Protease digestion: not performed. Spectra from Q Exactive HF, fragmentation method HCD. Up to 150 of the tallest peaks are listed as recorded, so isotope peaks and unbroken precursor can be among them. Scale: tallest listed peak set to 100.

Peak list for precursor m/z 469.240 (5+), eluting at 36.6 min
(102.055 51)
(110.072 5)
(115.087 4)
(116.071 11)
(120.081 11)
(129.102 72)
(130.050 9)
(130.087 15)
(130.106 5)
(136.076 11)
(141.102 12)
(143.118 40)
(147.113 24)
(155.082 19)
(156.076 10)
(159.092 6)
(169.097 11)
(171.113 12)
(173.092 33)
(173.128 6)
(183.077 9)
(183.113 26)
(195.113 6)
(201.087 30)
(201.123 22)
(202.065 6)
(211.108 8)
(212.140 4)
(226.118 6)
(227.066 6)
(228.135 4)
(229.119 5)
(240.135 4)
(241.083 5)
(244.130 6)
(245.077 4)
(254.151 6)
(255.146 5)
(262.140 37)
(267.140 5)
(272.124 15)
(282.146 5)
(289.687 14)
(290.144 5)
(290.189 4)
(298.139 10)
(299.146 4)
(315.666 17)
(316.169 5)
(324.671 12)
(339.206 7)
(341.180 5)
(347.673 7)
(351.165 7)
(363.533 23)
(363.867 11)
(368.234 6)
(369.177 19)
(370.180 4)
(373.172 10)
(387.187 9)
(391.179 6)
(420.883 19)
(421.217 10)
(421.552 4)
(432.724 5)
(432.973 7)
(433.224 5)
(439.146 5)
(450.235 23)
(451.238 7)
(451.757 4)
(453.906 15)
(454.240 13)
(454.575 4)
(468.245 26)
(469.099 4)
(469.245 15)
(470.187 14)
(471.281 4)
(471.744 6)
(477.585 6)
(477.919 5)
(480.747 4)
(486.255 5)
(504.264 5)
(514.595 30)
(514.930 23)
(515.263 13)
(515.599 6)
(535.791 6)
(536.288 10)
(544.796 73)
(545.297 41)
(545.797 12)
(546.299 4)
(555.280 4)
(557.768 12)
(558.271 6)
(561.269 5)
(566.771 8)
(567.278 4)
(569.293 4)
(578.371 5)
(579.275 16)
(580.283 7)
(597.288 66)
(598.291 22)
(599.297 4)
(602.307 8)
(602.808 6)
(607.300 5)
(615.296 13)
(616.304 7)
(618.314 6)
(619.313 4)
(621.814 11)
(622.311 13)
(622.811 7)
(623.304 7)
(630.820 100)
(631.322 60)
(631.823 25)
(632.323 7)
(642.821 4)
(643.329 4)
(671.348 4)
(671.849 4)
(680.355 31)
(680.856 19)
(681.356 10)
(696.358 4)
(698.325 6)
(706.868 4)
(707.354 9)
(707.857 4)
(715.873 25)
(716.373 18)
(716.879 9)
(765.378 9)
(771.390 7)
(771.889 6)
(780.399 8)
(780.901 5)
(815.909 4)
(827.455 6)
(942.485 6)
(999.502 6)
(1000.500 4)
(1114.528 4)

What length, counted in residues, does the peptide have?
20 amino acid residues.

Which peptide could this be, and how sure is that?
EVKEEPAEAVGDWRKNIEDK
Confidence: almost certain, 99%

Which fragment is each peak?
147.113 (y1); 262.140 (y2); 391.179 (y3); 504.264 (y4); 618.314 (y5); 451.757 (y7^2+); 544.796 (y8^2+); 363.533 (y8^3+); 602.307 (y9^2+); 630.820 (y10^2+); 420.883 (y10^3+); 680.355 (y11^2+); 453.906 (y11^3+); 715.873 (y12^2+); 477.585 (y12^3+); 780.399 (y13^2+); 815.909 (y14^2+); 229.119 (b2); 486.255 (b4); 615.296 (b5); 129.102 (y1-H2O); 130.087 (y1-NH3); 244.130 (y2-H2O); 373.172 (y3-H2O); 535.791 (y8-H2O^2+); 536.288 (y8-NH3^2+); 621.814 (y10-H2O^2+); 622.311 (y10-NH3^2+); 671.348 (y11-H2O^2+); 706.868 (y12-H2O^2+); 707.354 (y12-NH3^2+); 771.390 (y13-H2O^2+); 211.108 (b2-H2O); 339.206 (b3-H2O); 597.288 (b5-H2O); 347.673 (b6-H2O^2+); 765.378 (b7-H2O); 102.055 (a1); 201.123 (a2); 141.102 (internal-PA-CO); 143.118 (internal-AV-CO); 169.097 (internal-PA); 171.113 (internal-AV); 173.092 (internal-AE-CO); 183.077 (internal-AE-H2O); 201.087 (internal-AE); 227.066 (internal-ED-H2O); 228.135 (internal-NI); 245.077 (internal-ED); 272.124 (internal-AEA); 298.139 (internal-EPA); 369.177 (internal-PAEA); 387.187 (internal-KEE); 468.245 (internal-PAEAV); 471.281 (internal-WRK); 159.092 (imm. W); 130.106 (y1-H2O 13C); 299.146 (internal-EPA 13C); 363.867 (y8^3+ 13C); 370.180 (internal-PAEA 13C); 421.217 (y10^3+ 13C); 421.552 (y10^3+ 13C2); 454.240 (y11^3+ 13C); 454.575 (y11^3+ 13C2); 469.245 (internal-PAEAV 13C); 477.919 (y12^3+ 13C); 545.297 (y8^2+ 13C); 545.797 (y8^2+ 13C2); 546.299 (y8^2+ 13C3); 598.291 (b5-H2O 13C); 599.297 (b5-H2O 13C2); 602.808 (y9^2+ 13C); 616.304 (b5 13C); 619.313 (y5 13C); 622.811 (y10-NH3^2+ 13C); 631.322 (y10^2+ 13C); 631.823 (y10^2+ 13C2); 632.323 (y10^2+ 13C3); 671.849 (y11-H2O^2+ 13C); 680.856 (y11^2+ 13C); 681.356 (y11^2+ 13C2); 707.857 (y12-NH3^2+ 13C); 716.373 (y12^2+ 13C); 716.879 (y12^2+ 13C2); 771.889 (y13-H2O^2+ 13C); 780.901 (y13^2+ 13C)

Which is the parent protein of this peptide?
Troponin I (B9VJM2), residues 142 to 161.